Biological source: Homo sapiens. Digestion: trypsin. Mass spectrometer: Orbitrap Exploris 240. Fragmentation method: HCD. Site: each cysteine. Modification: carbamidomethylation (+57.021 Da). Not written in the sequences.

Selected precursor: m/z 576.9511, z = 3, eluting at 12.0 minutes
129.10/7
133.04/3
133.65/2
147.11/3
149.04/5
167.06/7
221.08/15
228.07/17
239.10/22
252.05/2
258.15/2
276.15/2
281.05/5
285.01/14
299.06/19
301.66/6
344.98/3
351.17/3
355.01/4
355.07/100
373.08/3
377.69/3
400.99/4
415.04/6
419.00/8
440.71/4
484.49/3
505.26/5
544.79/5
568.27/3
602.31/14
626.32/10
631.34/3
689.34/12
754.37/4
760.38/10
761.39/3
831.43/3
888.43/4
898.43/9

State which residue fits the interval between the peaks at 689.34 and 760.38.
For a gap of 71.04, the match is alanine (A), with residue mass 71.04.

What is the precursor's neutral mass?
Subtract 1.00728 from the m/z and multiply the result by 3: 1727.831 Da.

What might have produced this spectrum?
KEEPAAAGSGAASPSAAEK
Estimated probability: 99%
Not ruled out: none in contention

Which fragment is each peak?
129.10 = y1-H2O; 147.11 = y1; 258.15 = b2; 276.15 = y2; 301.66 = y6 2+; 377.69 = b8 2+; 440.71 = b10-H2O 2+; 505.26 = y5; 602.31 = y6; 626.32 = b6; 689.34 = y7; 754.37 = b8; 760.38 = y8; 831.43 = y9; 888.43 = y10; 898.43 = b10

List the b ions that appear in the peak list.
b2, b6, b8 and b10.

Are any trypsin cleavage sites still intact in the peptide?
1 found, after K1.

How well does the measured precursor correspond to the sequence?
The computed m/z is 576.9515; the error is therefore -0.7 ppm.

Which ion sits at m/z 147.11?
m/z 147.11 is assigned as y1, that is, the last residue (K), charge 1+.